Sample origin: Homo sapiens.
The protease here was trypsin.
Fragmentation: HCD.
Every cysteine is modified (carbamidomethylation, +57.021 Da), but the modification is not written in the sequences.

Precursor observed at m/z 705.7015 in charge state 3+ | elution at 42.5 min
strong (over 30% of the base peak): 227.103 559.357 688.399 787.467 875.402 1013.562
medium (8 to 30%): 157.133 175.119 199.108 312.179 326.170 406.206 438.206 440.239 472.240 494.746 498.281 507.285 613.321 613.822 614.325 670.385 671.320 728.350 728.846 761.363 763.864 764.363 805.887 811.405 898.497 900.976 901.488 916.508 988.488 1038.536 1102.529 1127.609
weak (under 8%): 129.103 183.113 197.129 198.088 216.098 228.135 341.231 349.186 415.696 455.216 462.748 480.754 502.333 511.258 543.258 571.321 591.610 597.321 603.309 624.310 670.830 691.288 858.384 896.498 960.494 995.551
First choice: AIRESGM[Oxidation]NLNPEVEGTLIR [0.99]
PTMs: oxidation on M7
Theoretical neutral mass: 2114.0790 Da
Error: +1.7 ppm
Intensity explained: 73%
Bonds covered: 12 of 18
From protein: Ribosome-recycling factor, mitochondrial (MRRF, Q96E11)
Location: 161-179
Organism: Homo sapiens
Order not shown by the fragments: A1-R3, E4-G6, T16-I18
Ion assignments: 1013.56: y9, 787.47: y7, 559.36: y5, 875.40: b8, 688.40: y6, 227.10: int(PE), 507.29: y9++, 916.51: y8, 175.12: y1, 1102.53: b10, 761.36: b7, 199.11: int(PE-CO), 1038.54: b10-CH4SO, 438.21: b8++, 1127.61: y10, 898.50: y8-H2O, 988.49: b9, 614.33: b6, 670.39: y6-H2O, 326.17: int(PEV), 811.41: b8-CH4SO, 494.75: b9++, 157.13: a2, 498.28: y9-H2O++, 228.14: int(NL), 543.26: b10-NH3++, 341.23: b3, 455.22: int(PEVE), 858.38: b8-NH3, 995.55: y9-H2O, 502.33: y4, 960.49: a9